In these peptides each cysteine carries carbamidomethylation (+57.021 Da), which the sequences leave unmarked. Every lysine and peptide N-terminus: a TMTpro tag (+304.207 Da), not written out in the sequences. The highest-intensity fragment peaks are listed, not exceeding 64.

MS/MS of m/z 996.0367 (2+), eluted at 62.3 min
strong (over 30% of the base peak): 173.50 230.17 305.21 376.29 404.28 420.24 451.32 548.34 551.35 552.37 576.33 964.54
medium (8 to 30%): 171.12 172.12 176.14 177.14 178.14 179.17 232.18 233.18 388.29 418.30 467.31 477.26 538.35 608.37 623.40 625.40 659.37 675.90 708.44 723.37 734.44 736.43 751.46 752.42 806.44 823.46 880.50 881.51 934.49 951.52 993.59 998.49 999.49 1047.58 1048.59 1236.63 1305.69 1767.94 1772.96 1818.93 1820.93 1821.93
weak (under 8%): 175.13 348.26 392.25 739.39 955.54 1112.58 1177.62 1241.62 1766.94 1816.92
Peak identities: 451.32: y1 +K, 552.37: y2 +T, 623.40: y3 +A, 751.46: y4 +Q, 880.50: y5 +E, 993.59: y6 +I, 420.24: b1 +D, 477.26: b2 +G, 576.33: b3 +V, 723.37: b4 +M[+15.9949], 998.49: b6 +FQ, 734.44: y4-NH3, 659.37: b4-CH4SO, 806.44: b5-CH4SO, 934.49: b6-CH4SO, 1047.58: b7-CH4SO, 392.25: a1, 548.34: a3, 305.21: cleaved tag, 881.51: y5 13C, 999.49: b6 13C, 1048.59: b7-CH4SO 13C
Assignment: DGVM[+15.9949]FQIEQATK
How sure: almost certain, 99%
Modifications: oxidation on M4
Chemical formula: C75[13C]14H145N17[15N]4O27S
Calculated monoisotopic mass: 1990.0691 Da
Error: -5.1 ppm
Matched intensity: 41%
Source protein: Mammalian ependymin-related protein 1 (Epdr1, Q5XII0)

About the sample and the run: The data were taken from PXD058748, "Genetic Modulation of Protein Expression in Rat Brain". Species sampled: Rattus norvegicus. Experimental condition: material: whole brain. The digesting enzyme was trypsin. Run on Orbitrap Fusion, fragmented with HCD.